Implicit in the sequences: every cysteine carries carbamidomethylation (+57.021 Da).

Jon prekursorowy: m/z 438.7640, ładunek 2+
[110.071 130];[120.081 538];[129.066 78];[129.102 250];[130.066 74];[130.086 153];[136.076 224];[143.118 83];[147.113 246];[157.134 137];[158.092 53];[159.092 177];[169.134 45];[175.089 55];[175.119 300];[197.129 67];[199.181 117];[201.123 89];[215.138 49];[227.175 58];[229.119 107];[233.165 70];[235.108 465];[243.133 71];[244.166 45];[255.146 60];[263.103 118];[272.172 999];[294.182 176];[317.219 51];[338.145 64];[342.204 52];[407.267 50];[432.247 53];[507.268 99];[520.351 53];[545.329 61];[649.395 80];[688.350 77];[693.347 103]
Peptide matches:
#1 GAVEIIFK (prob. 90%)
Mods: none
Molecular formula: C42H69N9O11
Error: +2.0 ppm
Share of listed intensity explained: 29%
Annotated peaks:
[110.071 130] ?;[120.081 538] immonium F;[129.066 78] b2;[129.102 250] y1-H2O;[130.066 74] ?;[130.086 153] y1-NH3;[136.076 224] ?;[143.118 83] ?;[147.113 246] y1;[157.134 137] ?;[158.092 53] ?;[159.092 177] ?;[169.134 45] ?;[175.089 55] ?;[175.119 300] ?;[197.129 67] ?;[199.181 117] ?;[201.123 89] ?;[215.138 49] ?;[227.175 58] ?;[229.119 107] ?;[233.165 70] ?;[235.108 465] ?;[243.133 71] ?;[244.166 45] ?;[255.146 60] ?;[263.103 118] ?;[272.172 999] ?;[294.182 176] y2;[317.219 51] ?;[338.145 64] ?;[342.204 52] int(VEI);[407.267 50] y3;[432.247 53] ?;[507.268 99] ?;[520.351 53] y4;[545.329 61] ?;[649.395 80] y5;[688.350 77] ?;[693.347 103] ?

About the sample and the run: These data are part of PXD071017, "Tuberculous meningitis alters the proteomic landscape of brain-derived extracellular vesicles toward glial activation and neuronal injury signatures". The sample comes from Oryctolagus cuniculus. The digestion used trypsin. Recorded on Orbitrap Exploris 240.